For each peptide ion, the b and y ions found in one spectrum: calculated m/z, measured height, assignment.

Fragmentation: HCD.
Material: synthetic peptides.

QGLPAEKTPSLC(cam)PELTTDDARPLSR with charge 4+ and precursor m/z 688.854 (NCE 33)
```text
  175.119 = 30 = y_1
  186.087 = 37 = b_2
  299.171 = 47 = b_3
  350.217 = 42 = y_6^2
  407.730 = 13 = y_7^2
  472.288 = 12 = y_4
  490.923 = 6 = y_13^3
  544.267 = 7 = y_14^3
  566.291 = 22 = y_10^2
  622.833 = 23 = y_11^2
  643.323 = 7 = y_17^3
  687.355 = 19 = y_12^2
  699.426 = 21 = y_6
  735.881 = 100 = y_13^2
  814.453 = 13 = y_7
  815.896 = 19 = y_14^2
  818.748 = 8 = y_22^3
  856.443 = 7 = y_23^3
  872.438 = 9 = y_15^2
  912.464 = 6 = b_17^2
  915.954 = 11 = y_16^2
  964.481 = 59 = y_17^2
  1015.005 = 13 = y_18^2
```

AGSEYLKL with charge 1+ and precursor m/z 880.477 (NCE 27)
```text
  216.098 = 9 = b_3
  260.197 = 87 = y_2
  345.140 = 37 = b_4
  373.281 = 46 = y_3
  508.204 = 100 = b_5
  536.344 = 35 = y_4
  621.288 = 88 = b_6
  665.387 = 7 = y_5
  749.383 = 28 = b_7
  752.419 = 7 = y_6
  809.440 = 5 = y_7
```

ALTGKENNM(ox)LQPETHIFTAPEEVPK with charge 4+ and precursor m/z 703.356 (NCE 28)
```text
  147.113 = 10 = y_1
  185.128 = 7 = b_2
  244.166 = 74 = y_2
  343.234 = 24 = y_3
  349.690 = 12 = y_6^2
  472.277 = 4 = y_4
  488.232 = 5 = b_9^2
  509.266 = 2 = y_9^2
  532.275 = 5 = y_14^3
  634.338 = 7 = y_11^2
  657.330 = 3 = b_12^2
  681.339 = 9 = b_18^3
  684.862 = 18 = y_12^2
  698.372 = 38 = y_6
  769.409 = 10 = y_7
  772.375 = 4 = b_14^2
  780.711 = 4 = y_20^3
  797.909 = 100 = y_14^2
  823.397 = 4 = b_22^3
  823.409 = 4 = y_21^3
  828.421 = 18 = b_8
  870.457 = 19 = y_8
  897.446 = 9 = b_16^2
  913.793 = 7 = y_24^3
  1017.525 = 34 = y_9
  1130.609 = 10 = y_10
```